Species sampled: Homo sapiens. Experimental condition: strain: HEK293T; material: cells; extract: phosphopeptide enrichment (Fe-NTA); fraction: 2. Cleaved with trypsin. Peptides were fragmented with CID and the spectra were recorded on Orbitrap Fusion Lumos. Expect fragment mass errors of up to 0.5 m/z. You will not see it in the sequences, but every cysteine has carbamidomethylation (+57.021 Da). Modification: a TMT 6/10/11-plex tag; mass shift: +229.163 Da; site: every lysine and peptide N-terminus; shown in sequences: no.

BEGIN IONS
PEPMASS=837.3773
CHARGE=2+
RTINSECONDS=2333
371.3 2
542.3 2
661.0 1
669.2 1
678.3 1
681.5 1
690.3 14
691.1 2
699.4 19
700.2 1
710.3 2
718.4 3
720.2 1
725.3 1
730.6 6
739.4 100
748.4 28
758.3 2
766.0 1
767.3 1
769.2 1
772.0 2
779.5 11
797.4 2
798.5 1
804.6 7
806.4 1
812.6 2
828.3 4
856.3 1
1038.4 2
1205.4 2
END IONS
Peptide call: RRS[Phospho]FS[Phospho]IS[Phospho]PVR, 75% or something unlisted, 25%
What each peak is: 542.3 (b2+); 758.3 (b4-H3PO4+)